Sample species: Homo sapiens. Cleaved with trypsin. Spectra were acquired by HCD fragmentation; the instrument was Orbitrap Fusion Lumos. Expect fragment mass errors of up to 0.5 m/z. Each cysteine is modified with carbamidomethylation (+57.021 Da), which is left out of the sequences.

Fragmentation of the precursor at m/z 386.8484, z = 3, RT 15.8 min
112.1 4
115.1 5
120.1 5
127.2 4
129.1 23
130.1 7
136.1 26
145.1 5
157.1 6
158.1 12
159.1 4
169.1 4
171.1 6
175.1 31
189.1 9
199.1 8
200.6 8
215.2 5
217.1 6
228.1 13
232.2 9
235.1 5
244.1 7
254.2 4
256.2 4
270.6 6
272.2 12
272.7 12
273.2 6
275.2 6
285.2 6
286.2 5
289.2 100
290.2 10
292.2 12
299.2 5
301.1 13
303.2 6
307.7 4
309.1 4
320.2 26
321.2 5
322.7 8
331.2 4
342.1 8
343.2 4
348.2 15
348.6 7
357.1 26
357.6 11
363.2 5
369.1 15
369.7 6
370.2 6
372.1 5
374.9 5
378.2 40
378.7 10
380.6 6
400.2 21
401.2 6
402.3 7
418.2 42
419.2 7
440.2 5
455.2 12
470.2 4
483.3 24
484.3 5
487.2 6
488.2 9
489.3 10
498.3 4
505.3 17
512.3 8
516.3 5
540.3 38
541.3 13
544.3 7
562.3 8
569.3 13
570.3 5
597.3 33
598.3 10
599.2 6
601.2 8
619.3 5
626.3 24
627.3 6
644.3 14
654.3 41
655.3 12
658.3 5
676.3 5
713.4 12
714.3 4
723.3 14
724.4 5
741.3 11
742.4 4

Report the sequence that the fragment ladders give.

With a charge of 3+, the precursor at m/z 386.8484 amounts to 1157.523 Da as a neutral molecule.

y ladder (C-terminus first), start = water + proton (19.018):
y1 175.1: +156.1 = R
y2 232.2: +57.1 = G
y3 289.2: +57.0 = G
y4 418.2: +129.0 = E
y5 505.3: +87.1 = S
y6 562.3: +57.0 = G
y7 619.3: +57.0 = G
y8 676.3: +57.0 = G
Remaining mass between the last y ion and MH+: 482.2 = a gap that this step does not resolve

The b ions, taken from the N-terminus, build up from a proton (1.007):
b2 320.2: +319.2 = possibly R + Y (order not shown)
b3 483.3: +163.1 = Y
b4 540.3: +57.0 = G
b5 597.3: +57.0 = G
b6 654.3: +57.0 = G
b7 741.3: +87.0 = S

From these steps alone: (319.2 Da)YGGGSEGGR.

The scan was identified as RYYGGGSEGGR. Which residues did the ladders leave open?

319.2 Da is RY, whose residues add up to 319.164.
Calculated mass 1157.521 Da; observed 1157.523 Da.

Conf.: confident, 99%
Explained peaks: y1 at 175.1, y2 at 232.2, y3 at 289.2, y4 at 418.2, y5 at 505.3, y6 at 562.3, y7 at 619.3, y8 at 676.3, b2 at 320.2, b3 at 483.3, b4 at 540.3, b5 at 597.3, b6 at 654.3, b7 at 741.3, y1-NH3 at 158.1, y3-NH3 at 272.2, y4-H2O at 400.2, b7-H2O at 723.3, a1 at 129.1, a2 at 292.2, b9-H2O++ or a3 at 455.2, immonium Y at 136.1, y4 iso1 at 419.2, b3 iso1 at 484.3, b4 iso1 at 541.3, b5 iso1 at 598.3, b6 iso1 at 655.3, b7 iso1 at 742.4